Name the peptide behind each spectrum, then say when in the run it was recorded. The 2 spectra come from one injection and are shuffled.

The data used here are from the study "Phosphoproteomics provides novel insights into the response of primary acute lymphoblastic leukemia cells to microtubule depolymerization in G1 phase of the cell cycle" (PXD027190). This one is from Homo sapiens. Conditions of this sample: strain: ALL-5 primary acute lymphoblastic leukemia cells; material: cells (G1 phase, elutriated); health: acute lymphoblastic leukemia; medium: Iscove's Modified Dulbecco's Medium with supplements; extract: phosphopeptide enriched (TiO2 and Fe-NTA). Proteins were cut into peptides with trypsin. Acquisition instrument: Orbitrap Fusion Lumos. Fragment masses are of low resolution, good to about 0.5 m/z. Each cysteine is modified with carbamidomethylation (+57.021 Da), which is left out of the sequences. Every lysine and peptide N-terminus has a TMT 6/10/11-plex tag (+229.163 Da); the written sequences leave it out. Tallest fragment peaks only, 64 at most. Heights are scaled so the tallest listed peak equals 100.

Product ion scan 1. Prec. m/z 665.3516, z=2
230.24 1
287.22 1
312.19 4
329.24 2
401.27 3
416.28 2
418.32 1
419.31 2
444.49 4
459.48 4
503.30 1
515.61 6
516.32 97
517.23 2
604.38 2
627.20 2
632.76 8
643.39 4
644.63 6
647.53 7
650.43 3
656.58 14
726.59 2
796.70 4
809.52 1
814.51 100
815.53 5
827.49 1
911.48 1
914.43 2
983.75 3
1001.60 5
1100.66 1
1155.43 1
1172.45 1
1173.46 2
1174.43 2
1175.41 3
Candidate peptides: {"GNDPLTSSPGR": "near certain, 99%"}
Peak assignments:
- b1, 287.22
- y3-NH3, 312.19
- y3, 329.24
- b2, 401.27
- y4, 416.28
- b3, 516.32
- b3 isotope, 517.23
- parent-H2O++, 656.58
- b5, 726.59
- b6-H2O, 809.52
- y8, 814.51
- y8 isotope, 815.53
- b6, 827.49
- y9-H2O, 911.48
- b8, 1001.60
Recorded at 15.9 min

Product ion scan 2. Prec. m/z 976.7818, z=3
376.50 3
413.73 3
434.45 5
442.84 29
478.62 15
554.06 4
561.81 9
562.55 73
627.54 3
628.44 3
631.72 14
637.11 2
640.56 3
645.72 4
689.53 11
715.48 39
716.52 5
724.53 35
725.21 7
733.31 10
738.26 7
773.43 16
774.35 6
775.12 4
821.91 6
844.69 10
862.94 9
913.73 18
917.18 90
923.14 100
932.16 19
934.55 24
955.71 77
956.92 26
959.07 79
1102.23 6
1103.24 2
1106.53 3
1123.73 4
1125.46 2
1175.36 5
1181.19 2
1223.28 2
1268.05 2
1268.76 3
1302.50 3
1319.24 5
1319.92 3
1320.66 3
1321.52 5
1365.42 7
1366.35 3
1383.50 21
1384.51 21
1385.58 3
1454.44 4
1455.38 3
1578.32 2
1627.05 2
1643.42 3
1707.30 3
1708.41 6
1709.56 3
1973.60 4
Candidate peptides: {"M(+15.99)SYYCSGSSDAPSS(+79.97)PAAPRPASK": "very likely, 90%", "M(+15.99)SYYCSGSSDAPS(+79.97)SPAAPRPASK": "long shot, 5%"}
Too few site-determining ions to place the modification firmly.
Peak assignments under the best match:
- y1, 376.50
- y6++, 442.84
- y7++, 478.62
- y9++, 562.55
- b3, 627.54
- y17+++ or y4, 631.72
- y11-H3PO4++, 640.56
- y11++, 689.53
- y13-H3PO4++, 724.53
- y12++, 738.26
- y13++, 773.43
- y7, 955.71
- y9, 1123.73
- b10, 1383.50
- b10 isotope, 1384.51
Recorded at 19.0 min